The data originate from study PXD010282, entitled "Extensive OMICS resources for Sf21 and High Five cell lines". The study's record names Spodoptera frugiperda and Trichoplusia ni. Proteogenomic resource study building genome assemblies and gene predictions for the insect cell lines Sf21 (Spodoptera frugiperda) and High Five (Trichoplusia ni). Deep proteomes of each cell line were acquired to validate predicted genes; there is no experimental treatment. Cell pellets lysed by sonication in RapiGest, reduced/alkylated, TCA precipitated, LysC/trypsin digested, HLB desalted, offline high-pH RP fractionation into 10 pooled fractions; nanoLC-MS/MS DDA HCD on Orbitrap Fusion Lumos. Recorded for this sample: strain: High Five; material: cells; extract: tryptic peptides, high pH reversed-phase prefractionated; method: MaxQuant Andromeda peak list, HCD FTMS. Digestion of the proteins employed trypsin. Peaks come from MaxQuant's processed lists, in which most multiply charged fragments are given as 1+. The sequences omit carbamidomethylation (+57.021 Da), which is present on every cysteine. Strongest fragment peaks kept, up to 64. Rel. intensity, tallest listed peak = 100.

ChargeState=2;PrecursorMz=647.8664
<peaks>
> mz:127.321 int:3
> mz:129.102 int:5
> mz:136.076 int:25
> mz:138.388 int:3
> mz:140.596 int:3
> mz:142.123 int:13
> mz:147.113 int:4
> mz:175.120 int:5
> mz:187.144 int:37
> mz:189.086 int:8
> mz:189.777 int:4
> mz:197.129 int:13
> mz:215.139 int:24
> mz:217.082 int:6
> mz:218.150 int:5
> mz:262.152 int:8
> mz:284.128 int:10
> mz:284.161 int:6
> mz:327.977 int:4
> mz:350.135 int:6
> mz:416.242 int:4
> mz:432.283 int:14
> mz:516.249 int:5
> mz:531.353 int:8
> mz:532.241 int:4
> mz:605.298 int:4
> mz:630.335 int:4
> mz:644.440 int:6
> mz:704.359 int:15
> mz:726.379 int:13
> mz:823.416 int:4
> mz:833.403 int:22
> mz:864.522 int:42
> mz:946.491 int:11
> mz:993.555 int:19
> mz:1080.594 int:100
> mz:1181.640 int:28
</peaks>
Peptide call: ITSEGYIVTLAK
Confidence: confident, 99%
Close rivals: none found
Chemical formula: C59H99N13O19
Cleavages seen: 9 of 11
Stretches of unproven order: G5-Y6, T9-L10
Matched peaks:
<peaks>
> mz:127.321 int:3 [?]
> mz:129.102 int:5 [y1-H2O]
> mz:136.076 int:25 [immonium Y]
> mz:138.388 int:3 [?]
> mz:140.596 int:3 [?]
> mz:142.123 int:13 [?]
> mz:147.113 int:4 [y1]
> mz:175.120 int:5 [?]
> mz:187.144 int:37 [a2]
> mz:189.086 int:8 [int(TS)]
> mz:189.777 int:4 [?]
> mz:197.129 int:13 [b2-H2O]
> mz:215.139 int:24 [b2]
> mz:217.082 int:6 [int(SE)]
> mz:218.150 int:5 [y2]
> mz:262.152 int:8 [?]
> mz:284.128 int:10 [?]
> mz:284.161 int:6 [b3-H2O]
> mz:327.977 int:4 [?]
> mz:350.135 int:6 [int(EGY)]
> mz:416.242 int:4 [?]
> mz:432.283 int:14 [y4]
> mz:516.249 int:5 [?]
> mz:531.353 int:8 [y5]
> mz:532.241 int:4 [?]
> mz:605.298 int:4 [?]
> mz:630.335 int:4 [?]
> mz:644.440 int:6 [y6]
> mz:704.359 int:15 [?]
> mz:726.379 int:13 [?]
> mz:823.416 int:4 [?]
> mz:833.403 int:22 [?]
> mz:864.522 int:42 [y8]
> mz:946.491 int:11 [b9-H2O]
> mz:993.555 int:19 [y9]
> mz:1080.594 int:100 [y10]
> mz:1181.640 int:28 [y11]
</peaks>